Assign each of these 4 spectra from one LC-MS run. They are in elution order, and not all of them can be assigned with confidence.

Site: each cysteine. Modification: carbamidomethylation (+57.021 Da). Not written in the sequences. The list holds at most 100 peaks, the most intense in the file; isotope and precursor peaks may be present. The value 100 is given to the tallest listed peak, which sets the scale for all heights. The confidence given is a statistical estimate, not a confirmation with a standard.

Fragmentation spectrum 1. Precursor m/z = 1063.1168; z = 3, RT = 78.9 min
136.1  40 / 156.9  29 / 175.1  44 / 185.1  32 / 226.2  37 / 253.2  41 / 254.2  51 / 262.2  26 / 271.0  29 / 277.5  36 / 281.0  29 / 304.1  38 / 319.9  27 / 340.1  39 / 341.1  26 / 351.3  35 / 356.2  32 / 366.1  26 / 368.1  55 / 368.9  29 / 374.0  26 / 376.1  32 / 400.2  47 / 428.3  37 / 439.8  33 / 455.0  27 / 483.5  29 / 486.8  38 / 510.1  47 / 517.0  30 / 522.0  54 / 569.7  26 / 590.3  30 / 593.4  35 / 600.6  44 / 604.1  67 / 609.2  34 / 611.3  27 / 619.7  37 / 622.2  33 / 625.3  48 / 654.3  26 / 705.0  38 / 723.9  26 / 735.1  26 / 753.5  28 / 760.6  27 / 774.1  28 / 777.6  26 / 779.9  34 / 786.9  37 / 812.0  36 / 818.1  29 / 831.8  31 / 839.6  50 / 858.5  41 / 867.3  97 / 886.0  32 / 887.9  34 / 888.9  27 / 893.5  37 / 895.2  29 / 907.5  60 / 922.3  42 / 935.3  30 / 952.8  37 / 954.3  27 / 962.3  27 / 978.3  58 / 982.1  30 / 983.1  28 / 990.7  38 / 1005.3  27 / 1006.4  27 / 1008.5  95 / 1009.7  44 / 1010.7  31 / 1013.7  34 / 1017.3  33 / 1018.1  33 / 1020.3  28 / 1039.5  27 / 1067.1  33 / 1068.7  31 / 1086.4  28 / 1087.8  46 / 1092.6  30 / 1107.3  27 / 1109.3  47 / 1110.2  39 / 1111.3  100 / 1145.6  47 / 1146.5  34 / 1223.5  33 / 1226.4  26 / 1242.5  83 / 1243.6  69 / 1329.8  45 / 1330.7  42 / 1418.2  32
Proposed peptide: SPSNSS[Phospho]LNTSVASSNEESSPHTSNCLEER
ID confidence: 0.30
Alternative assignments: SPS[Phospho]NSSLNTSVASSNEESSPHTSNCLEER (0.25); SPSNS[Phospho]SLNTSVASSNEESSPHTSNCLEER (0.20); S[Phospho]PSNSSLNTSVASSNEESSPHTSNCLEER (0.10)
The site of the modification is ambiguous.
Organism: Saccharomyces cerevisiae
Observed mass: 3186.329 Da
Assigned peaks (first sequence):
* 175.1 = y1
* 304.1 = y2
* 907.5 = y7
* 1008.5 = y8
* 1145.6 = y9
* 1242.5 = y10
* 1329.8 = y11
* 895.2 = y15 2+
* 982.1 = y17 2+
* 1067.1 = y19 2+
* 185.1 = b2
* 753.5 = b7
* 867.3 = b8
* 1009.7 = y8 iso1
* 1146.5 = y9 iso1
* 1243.6 = y10 iso1
* 1330.7 = y11 iso1

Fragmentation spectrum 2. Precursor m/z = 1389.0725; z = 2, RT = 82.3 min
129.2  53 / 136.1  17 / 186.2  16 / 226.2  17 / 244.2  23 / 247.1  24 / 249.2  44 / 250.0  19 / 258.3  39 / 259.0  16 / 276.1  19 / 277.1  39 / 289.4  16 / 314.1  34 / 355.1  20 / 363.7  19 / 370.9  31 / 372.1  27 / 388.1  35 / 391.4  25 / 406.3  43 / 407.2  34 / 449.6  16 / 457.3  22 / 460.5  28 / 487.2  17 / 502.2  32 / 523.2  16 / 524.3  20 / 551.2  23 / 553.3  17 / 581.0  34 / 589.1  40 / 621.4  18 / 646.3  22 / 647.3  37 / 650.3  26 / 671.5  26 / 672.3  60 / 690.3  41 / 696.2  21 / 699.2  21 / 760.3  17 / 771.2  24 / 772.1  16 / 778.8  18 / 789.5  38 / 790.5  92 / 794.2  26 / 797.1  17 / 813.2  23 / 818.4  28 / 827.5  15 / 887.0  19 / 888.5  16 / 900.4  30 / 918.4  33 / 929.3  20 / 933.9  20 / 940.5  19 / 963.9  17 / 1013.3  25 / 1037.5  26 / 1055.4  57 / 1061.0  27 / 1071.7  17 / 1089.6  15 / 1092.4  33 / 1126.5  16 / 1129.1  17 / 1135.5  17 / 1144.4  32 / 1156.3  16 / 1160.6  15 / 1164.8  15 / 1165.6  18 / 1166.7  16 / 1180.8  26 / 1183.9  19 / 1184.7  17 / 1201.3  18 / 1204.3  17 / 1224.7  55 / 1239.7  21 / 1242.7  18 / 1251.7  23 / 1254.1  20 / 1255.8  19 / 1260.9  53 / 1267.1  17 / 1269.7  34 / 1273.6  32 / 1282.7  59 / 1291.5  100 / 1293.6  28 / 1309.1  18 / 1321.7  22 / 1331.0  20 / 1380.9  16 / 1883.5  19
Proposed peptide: EFEYKDQDQSS[Phospho]PKVEVTS[Phospho]EDEK
ID confidence: 0.70
Alternative assignments: EFEYKDQDQS[Phospho]SPKVEVTS[Phospho]EDEK (0.15); EFEYKDQDQSS[Phospho]PKVEVT[Phospho]SEDEK (0.10)
The site of the modification is ambiguous.
Organism: Saccharomyces cerevisiae
Observed mass: 2776.130 Da
Assigned peaks (first sequence):
* 276.1 = y2
* 391.4 = y3
* 277.1 = b2
* 406.3 = b3
* 940.5 = b7
* 1055.4 = b8
* 129.2 = y1-H2O
* 589.1 = y5-H3PO4
* 690.3 = y6-H3PO4
* 771.2 = y6-NH3
* 789.5 = y7-H3PO4
* 918.4 = y8-H3PO4
* 388.1 = b3-H2O
* 551.2 = b4-H2O
* 1037.5 = b8-H2O
* 1165.6 = b9-H2O
* 1267.1 = b21-H3PO4 2+
* 249.2 = a2
* 259.0 = b2-H2O or y2-NH3
* 136.1 = imm(Y)
* 1166.7 = b9-H2O iso1

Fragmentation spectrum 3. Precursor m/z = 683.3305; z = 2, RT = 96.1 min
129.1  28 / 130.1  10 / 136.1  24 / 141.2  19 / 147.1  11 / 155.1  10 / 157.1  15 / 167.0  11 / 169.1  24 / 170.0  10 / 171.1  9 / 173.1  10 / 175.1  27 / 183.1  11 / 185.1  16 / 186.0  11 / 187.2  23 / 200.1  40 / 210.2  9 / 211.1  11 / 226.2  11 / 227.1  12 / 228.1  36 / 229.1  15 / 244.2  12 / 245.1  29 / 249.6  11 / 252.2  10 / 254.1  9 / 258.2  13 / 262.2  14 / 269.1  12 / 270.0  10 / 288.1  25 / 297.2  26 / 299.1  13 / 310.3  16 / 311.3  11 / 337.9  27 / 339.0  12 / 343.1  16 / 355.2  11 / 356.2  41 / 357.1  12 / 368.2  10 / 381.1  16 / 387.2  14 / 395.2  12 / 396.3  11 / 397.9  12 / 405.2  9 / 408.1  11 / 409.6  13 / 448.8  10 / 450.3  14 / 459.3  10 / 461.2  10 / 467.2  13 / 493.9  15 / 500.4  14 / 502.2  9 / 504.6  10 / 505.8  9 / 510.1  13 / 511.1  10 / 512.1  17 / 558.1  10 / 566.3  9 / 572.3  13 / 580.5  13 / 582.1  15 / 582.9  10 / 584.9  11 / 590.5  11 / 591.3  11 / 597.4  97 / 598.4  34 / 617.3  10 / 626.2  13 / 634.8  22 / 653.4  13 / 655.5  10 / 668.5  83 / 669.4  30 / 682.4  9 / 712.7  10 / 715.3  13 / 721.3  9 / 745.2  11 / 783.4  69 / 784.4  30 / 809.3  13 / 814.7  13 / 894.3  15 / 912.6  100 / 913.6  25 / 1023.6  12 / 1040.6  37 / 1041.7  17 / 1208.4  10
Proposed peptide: SS[Phospho]AQEDAPIVIR
ID confidence: 0.60
Alternative assignments: S[Phospho]SAQEDAPIVIR (0.40)
The site of the modification is ambiguous.
Organism: Saccharomyces cerevisiae
Observed mass: 1364.646 Da
Assigned peaks (first sequence):
* 175.1 = y1
* 288.1 = y2
* 387.2 = y3
* 500.4 = y4
* 597.4 = y5
* 668.5 = y6
* 783.4 = y7
* 912.6 = y8
* 1040.6 = y9
* 1023.6 = y9-NH3
* 228.1 = b3-H3PO4
* 356.2 = b4-H3PO4
* 227.1 = a2
* 157.1 = b2-H3PO4 or y1-H2O
* 357.1 = b4-H3PO4 iso1
* 598.4 = y5 iso1
* 669.4 = y6 iso1
* 784.4 = y7 iso1
* 913.6 = y8 iso1
* 1041.7 = y9 iso1

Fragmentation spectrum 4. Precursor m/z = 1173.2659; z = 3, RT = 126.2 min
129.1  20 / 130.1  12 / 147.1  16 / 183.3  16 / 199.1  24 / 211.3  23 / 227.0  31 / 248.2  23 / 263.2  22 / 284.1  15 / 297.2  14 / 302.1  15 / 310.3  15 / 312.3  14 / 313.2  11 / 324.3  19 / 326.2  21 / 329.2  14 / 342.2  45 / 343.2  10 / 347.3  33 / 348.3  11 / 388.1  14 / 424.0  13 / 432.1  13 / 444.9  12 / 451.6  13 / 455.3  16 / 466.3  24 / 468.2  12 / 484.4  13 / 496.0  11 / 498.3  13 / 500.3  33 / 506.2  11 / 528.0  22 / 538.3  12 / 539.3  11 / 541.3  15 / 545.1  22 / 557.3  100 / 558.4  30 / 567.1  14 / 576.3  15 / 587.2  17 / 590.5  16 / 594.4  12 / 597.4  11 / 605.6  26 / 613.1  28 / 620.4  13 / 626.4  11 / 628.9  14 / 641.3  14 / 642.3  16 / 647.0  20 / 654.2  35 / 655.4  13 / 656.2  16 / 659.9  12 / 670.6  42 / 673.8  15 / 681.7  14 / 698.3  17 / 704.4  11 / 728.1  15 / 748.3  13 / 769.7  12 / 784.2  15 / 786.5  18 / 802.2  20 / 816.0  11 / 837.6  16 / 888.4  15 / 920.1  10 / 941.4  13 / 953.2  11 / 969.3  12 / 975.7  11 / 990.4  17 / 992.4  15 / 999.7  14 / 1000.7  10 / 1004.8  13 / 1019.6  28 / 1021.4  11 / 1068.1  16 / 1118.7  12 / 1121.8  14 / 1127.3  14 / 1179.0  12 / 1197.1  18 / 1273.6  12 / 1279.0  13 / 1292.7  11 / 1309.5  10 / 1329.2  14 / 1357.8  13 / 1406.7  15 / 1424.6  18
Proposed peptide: TSHKMS[Phospho]PTSSIIGIPEDGELSGNQSTILPIVTK
ID confidence: 0.45
Alternative assignments: T[Phospho]SHKMSPTSSIIGIPEDGELSGNQSTILPIVTK (0.20); TS[Phospho]HKMSPTSSIIGIPEDGELSGNQSTILPIVTK (0.10); TSHKMSPTSS[Phospho]IIGIPEDGELSGNQSTILPIVTK (0.05)
The site of the modification is ambiguous.
Observed mass: 3516.776 Da
Assigned peaks (first sequence):
* 147.1 = y1
* 248.2 = y2
* 347.3 = y3
* 557.3 = y5
* 670.6 = y6
* 1357.8 = y13
* 999.7 = y19 2+
* 326.2 = b3
* 704.4 = b13 2+
* 1424.6 = b27 2+
* 129.1 = y1-H2O
* 975.7 = b19-H3PO4 2+
* 558.4 = y5 iso1

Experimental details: The specimen is from Saccharomyces cerevisiae. Protein digestion was performed with trypsin. Run on Orbitrap Fusion Lumos. Fragment m/z values are accurate only to about 0.5.